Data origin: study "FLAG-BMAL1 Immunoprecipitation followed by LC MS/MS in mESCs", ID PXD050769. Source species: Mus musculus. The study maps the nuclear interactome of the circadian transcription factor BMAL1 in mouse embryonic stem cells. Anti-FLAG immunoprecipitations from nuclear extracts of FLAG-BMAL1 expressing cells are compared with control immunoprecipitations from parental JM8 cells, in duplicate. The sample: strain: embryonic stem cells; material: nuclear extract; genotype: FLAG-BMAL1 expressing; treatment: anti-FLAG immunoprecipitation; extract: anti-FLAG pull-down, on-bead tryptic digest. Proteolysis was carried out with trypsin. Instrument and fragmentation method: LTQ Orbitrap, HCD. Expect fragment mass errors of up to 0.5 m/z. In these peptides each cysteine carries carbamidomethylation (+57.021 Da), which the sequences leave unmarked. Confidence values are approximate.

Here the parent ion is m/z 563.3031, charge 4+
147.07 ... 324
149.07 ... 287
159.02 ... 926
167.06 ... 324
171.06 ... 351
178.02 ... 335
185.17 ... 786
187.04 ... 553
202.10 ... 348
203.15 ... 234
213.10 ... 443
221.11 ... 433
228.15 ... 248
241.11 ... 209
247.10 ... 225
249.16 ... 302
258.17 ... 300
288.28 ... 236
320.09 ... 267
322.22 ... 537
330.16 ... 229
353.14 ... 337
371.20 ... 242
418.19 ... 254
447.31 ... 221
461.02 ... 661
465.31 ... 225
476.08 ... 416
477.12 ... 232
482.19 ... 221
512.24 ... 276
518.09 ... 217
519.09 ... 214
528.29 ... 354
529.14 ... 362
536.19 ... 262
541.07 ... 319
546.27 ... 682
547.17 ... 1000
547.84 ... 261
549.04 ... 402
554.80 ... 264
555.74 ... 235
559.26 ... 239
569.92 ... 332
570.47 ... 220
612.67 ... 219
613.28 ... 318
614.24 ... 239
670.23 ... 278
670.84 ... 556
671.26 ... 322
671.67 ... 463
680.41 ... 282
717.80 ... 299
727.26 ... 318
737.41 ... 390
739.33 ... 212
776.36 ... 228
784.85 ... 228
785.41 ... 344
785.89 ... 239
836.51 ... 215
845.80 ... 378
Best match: VLAGQTLDINMAGEPKPN[+0.9840]RPK
Posterior probability: 50%
Lower-ranked matches: VLAGQTLDIN[+0.9840]MAGEPKPNRPK, probability 35%
Too few site-determining ions to place the modification firmly.
Matched peaks under the best match: 185.17 a2; 670.84 y12++; 213.10 b2; 147.07 y1; 613.28 y11++; 727.26 y13++; 717.80 y20+++ or y13-H2O++; 512.24 y9++; 547.84 y10++; 784.85 y14++